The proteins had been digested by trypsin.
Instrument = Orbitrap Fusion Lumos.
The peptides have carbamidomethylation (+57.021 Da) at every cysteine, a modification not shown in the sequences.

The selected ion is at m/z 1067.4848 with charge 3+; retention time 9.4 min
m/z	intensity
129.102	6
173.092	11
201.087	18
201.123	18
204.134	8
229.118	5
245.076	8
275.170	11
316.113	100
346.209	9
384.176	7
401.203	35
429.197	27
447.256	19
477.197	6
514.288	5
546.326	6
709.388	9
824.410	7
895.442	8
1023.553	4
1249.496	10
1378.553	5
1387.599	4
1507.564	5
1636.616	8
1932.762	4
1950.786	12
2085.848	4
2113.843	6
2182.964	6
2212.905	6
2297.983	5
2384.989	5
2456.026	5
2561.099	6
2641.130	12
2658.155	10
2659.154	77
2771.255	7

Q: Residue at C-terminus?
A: Lysine, written K.

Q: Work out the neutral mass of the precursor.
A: 3199.433 Da = 3 × (m/z − 1.00728).

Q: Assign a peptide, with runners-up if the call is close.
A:
1. AEDILPTYDQEDREDEEEKADYVTAAGK [0.99]

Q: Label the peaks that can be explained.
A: 204.134 -> y2 +GK | 275.170 -> y3 +A | 346.209 -> y4 +A | 447.256 -> y5 +T | 546.326 -> y6 +V | 709.388 -> y7 +Y | 824.410 -> y8 +D | 895.442 -> y9 +A | 1023.553 -> y10 +K | 2182.964 -> y19 | 2297.983 -> y20 +D | 2659.154 -> y23 +PTY | 201.087 -> b2 +AE | 316.113 -> b3 +D | 429.197 -> b4 +I | 129.102 -> y1-H2O | 2641.130 -> y23-H2O | 173.092 -> a2 | 401.203 -> a4 | 201.123 -> int(VT) | 229.118 -> int(DI) | 245.076 -> int(ED) | 477.197 -> int(PTYD)